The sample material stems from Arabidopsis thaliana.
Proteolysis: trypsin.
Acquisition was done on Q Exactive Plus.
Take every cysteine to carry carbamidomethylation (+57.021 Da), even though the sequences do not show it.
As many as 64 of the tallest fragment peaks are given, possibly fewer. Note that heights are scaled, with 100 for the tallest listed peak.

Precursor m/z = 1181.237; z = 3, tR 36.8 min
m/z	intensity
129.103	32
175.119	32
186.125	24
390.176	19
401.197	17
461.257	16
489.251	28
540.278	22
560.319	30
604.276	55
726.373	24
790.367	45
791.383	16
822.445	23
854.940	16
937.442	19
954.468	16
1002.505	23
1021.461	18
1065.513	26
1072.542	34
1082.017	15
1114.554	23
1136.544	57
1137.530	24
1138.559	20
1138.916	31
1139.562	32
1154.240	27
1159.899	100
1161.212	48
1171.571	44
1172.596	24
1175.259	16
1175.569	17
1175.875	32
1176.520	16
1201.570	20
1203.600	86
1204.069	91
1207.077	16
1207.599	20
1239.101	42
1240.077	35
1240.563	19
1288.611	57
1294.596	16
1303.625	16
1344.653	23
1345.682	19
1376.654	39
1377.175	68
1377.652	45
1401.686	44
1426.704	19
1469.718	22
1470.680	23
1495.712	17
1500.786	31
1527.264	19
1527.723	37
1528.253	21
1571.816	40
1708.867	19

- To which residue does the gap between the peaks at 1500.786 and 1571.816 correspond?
  A residue mass of 71.037, that of alanine (A), matches the observed gap of 71.030.

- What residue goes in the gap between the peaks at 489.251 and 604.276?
  It works out to 115.025, which fits aspartate (D) (residue mass 115.027).

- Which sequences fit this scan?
  GKGM(+15.99)VDSVFQAPM(+15.99)GTGTHHAVLSSYEYVSQGLR
Match confidence: 99%

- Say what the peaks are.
  precursor-CH4SO+++: 1159.899
y22++: 1203.600
y11: 1288.611
b11: 1136.544
b6: 604.276
b8: 790.367
y12: 1401.686
y23++: 1239.101
y14: 1571.816
y25++: 1376.654
y20-H2O++: 1072.542
y1: 175.119
y13: 1500.786
y5: 560.319
b5: 489.251
b10: 1065.513
b2: 186.125
y9: 1114.554
y7: 822.445
y18++: 1002.505
b6-CH4SO: 540.278
y27++: 1469.718
y10: 1201.570
b4: 390.176
b9: 937.442
y15: 1708.867
b20++: 1021.461
precursor-NH3+++: 1175.569
y15++: 854.940
a5: 461.257
y24-NH3++: 1294.596

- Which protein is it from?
  Ribulose bisphosphate carboxylase/oxygenase activase, chloroplastic (RCA, P10896), residues 88 to 120 (not unique: other genes encoding it, 1).

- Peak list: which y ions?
  y1, y5, y7, y9, y10, y11, y12, y13, y14, y15, y18, y22, y23, y25 and y27.